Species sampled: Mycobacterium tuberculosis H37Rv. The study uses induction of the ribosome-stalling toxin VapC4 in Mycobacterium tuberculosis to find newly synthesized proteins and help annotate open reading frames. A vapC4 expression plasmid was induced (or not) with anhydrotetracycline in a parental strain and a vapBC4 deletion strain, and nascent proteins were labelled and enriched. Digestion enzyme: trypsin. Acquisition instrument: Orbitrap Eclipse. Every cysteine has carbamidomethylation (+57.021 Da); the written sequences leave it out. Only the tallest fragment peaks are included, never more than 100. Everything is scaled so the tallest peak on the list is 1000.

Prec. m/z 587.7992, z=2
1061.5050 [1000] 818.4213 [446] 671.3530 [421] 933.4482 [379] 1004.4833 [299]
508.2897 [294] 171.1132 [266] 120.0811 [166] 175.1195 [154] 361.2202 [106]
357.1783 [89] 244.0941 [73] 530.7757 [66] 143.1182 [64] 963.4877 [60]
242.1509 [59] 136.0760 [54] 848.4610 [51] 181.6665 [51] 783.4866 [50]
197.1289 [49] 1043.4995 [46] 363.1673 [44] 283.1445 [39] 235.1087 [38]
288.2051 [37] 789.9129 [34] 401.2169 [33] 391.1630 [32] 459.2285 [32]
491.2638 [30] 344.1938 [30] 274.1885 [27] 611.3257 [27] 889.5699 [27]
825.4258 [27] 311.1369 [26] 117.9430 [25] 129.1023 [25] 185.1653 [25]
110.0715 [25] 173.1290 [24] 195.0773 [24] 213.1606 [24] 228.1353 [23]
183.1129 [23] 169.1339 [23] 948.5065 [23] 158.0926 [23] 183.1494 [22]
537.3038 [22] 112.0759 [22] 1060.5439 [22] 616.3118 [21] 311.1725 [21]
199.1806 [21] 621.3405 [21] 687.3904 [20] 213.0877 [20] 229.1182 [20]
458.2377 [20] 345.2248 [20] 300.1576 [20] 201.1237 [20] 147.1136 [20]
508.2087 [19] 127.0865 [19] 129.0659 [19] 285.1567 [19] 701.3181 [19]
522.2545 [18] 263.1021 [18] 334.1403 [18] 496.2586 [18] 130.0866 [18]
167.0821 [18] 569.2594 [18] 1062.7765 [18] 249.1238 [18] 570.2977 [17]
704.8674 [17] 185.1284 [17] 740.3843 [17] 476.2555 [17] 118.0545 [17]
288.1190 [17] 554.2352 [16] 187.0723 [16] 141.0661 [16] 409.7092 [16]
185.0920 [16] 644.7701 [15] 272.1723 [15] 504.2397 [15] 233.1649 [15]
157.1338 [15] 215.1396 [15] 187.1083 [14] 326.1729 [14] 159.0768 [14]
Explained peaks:
* 175.1195 = y1
* 274.1885 = y2
* 361.2202 = y3
* 508.2897 = y4
* 671.3530 = y5
* 818.4213 = y6
* 409.7092 = y6++
* 933.4482 = y7
* 1004.4833 = y8
* 1061.5050 = y9
* 171.1132 = b2
* 242.1509 = b3
* 357.1783 = b4
* 158.0926 = y1-NH3
* 344.1938 = y3-NH3
* 491.2638 = y4-NH3
* 1043.4995 = y9-H2O
* 522.2545 = y9-H2O++
* 143.1182 = a2
* 129.0659 = int(GA)
* 159.0768 = int(AD-CO)
* 187.0723 = int(AD)
* 187.1083 = int(SV)
* 235.1087 = int(FS)
* 244.0941 = int(GAD)
* 263.1021 = int(DF)
* 283.1445 = int(FY-CO)
* 311.1369 = int(FY)
* 334.1403 = int(ADF)
* 391.1630 = int(GADF)
* 120.0811 = imm(F)
* 136.0760 = imm(Y)
Hits: {"IGADFYFSVR": "99%"}
Modifications: none | Formula: C56H79N13O15 | Error: +1.7 ppm | Share of listed intensity explained: 72% | Bonds covered: 9 of 9 | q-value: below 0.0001 | Protein: Elongation factor G (fusA, P9WNM7) | Position in protein: 143-152 | Protein's organism: Mycobacterium tuberculosis | Order not fixed by the main ion series: none